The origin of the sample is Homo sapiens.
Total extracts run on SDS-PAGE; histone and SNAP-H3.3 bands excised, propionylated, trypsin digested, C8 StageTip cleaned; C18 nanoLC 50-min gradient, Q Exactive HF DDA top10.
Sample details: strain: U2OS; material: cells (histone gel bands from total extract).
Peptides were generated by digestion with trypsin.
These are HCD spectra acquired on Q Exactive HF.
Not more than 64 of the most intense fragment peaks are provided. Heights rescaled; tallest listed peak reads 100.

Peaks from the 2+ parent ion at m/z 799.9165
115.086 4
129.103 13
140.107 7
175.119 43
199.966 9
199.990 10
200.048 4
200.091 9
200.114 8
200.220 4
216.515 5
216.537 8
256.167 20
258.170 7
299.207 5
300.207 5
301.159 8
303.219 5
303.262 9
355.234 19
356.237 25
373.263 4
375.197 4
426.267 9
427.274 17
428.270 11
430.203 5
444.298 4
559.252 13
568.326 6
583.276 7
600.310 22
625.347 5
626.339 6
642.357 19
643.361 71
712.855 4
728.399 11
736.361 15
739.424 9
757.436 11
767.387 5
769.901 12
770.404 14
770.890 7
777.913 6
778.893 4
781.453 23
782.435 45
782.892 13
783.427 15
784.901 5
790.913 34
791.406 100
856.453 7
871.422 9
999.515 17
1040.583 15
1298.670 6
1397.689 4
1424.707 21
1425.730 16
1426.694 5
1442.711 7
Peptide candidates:
1. GSREEK[Propionyl]QKPQAER - strong, 90%
Modified residues: propionylation on K6
Calculated monoisotopic mass: 1597.8172 Da
Error: +0.8 ppm
Explained intensity: 37%
Backbone bonds with an ion: 8 of 12
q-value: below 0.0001
Protein: Elongation factor 1-gamma (EEF1G, P26641)
Location: 236-248
Protein's organism: Homo sapiens
Ions assigned:
  175.12 y1
  301.16 b3
  375.20 y3
  430.20 b4
  559.25 b5
  583.28 y5-NH3
  600.31 y5
  712.86 b12²⁺
  728.40 y6
  790.91 prec-H2O²⁺
  791.41 prec-NH3²⁺
  856.45 y7
  871.42 b7
  999.52 b8
  1040.58 y8
  1298.67 y10
  1424.71 b12